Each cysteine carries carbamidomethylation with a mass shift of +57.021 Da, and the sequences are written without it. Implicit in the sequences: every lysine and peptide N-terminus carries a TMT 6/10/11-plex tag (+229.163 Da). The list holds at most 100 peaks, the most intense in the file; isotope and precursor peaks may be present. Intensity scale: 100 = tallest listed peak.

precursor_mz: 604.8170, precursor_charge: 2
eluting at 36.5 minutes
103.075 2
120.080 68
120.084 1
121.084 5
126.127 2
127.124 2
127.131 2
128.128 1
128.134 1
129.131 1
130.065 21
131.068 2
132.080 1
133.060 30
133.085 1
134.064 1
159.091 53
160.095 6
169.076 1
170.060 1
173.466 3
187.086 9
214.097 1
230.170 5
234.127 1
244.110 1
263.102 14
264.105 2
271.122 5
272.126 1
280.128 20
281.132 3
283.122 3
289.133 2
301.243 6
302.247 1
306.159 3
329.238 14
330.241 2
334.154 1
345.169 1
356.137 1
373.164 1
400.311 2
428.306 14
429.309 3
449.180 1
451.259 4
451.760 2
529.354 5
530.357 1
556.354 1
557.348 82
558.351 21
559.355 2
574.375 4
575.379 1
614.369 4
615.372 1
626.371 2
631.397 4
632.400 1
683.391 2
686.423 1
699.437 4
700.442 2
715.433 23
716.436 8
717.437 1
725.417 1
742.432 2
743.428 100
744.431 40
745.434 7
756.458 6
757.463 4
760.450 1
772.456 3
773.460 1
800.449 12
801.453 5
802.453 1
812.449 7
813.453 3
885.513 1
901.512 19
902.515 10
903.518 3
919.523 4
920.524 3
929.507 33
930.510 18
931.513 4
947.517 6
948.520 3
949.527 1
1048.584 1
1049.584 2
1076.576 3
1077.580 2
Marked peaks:
y1 +N 133.060
y2 +F 280.128
b1 +V 329.238
b2 +V 428.306
b3 +E 557.348
b4 +W 743.428
b5 +W 929.507
b6 +F 1076.576
y2-NH3 263.102
y3-NH3 449.180
b4-H2O 725.417
a1 301.243
a2 400.311
a3 529.354
a4 715.433
a5 901.512
a6 1048.584
internal WF-CO 306.159
internal WF 334.154
internal WW-CO 345.169
internal WW 373.164
immonium F 120.080
immonium W 159.091
cleaved tag 230.170
tag reporter 126.127
tag reporter 127.124
tag reporter 127.131
tag reporter 128.128
tag reporter 128.134
tag reporter 129.131
immonium F 13C 121.084
y1 13C 134.064
immonium W 13C 160.095
y2-NH3 13C 264.105
y2 13C 281.132
a1 13C 302.247
b1 13C 330.241
b2 13C 429.309
a3 13C 530.357
b3 13C 558.351
b3 13C2 559.355
a4 13C 716.436
a4 13C2 717.437
b4 13C 744.431
b4 13C2 745.434
a5 13C 902.515
a5 13C2 903.518
b5 13C 930.510
b5 13C2 931.513
a6 13C 1049.584
b6 13C 1077.580
Matches:
* VVEWWFN - confident, 99%
Formula: C58[13C]4H82N11[15N]O13
Theoretical neutral mass: 1207.6229 Da
Share of listed intensity explained: 81%
Backbone bonds with an ion: 6 of 6
From protein: Aldehyde-forming enzyme-like protein (CTHT_0050960, G0SD93)
Organism: Chaetomium thermophilum
Precursor neutral mass: 1207.619 Da

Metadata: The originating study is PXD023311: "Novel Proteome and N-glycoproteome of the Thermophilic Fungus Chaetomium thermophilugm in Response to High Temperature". Source organism: Thermochaetoides thermophila. Sample conditions: strain: CGMCC 3.17990; material: mycelium; medium: CCM medium; time: 3 days growth; temperature: 30, 50 and 55 °C mixed in one TMT set; fraction: 12. Proteins were subjected to digestion with trypsin. Tandem mass spectra were obtained on Q Exactive Plus by means of HCD fragmentation.